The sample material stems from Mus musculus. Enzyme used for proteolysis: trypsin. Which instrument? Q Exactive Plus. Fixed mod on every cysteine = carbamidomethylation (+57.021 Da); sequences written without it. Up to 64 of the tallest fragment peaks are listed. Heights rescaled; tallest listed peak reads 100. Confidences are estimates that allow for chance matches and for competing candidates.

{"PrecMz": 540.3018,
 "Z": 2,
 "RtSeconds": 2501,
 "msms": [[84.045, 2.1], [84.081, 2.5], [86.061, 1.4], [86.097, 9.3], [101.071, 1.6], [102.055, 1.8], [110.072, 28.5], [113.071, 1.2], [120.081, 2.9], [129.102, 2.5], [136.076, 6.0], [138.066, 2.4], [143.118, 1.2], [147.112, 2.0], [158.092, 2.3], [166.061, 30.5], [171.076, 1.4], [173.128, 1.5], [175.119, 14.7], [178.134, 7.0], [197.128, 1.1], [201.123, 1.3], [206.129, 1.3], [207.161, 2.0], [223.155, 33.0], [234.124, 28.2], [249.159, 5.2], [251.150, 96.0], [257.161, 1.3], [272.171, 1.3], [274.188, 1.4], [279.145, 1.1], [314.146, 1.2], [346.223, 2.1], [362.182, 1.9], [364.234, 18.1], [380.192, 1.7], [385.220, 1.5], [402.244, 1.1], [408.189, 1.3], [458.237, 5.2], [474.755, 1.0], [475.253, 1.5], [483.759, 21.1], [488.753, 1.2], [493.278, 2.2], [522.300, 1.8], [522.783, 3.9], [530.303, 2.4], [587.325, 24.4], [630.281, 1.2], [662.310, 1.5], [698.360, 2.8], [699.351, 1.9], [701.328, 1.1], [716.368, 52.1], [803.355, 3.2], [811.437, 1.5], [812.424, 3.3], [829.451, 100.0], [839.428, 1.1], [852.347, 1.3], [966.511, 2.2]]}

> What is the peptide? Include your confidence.
LHLEGQQVR
Match confidence: 99%

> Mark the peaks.
immonium E-18: 84.045
immonium L/I: 86.097
immonium Q: 101.071
immonium E: 102.055
immonium H: 110.072
y1-17: 158.092
y1: 175.119
a2: 223.155
b2: 251.150
y2-17: 257.161
y2: 274.188
internal GQQ: 314.146
b3-18: 346.223
internal HLE-18: 362.182
b3: 364.234
internal HLE: 380.192
y3-17: 385.220
y3: 402.244
y8-18^2: 474.755
y8^2: 483.759
b4: 493.278
y4: 530.303
y5: 587.325
y6-18: 698.360
y6: 716.368
y7-18: 811.437
y7-17: 812.424
y7: 829.451
y8: 966.511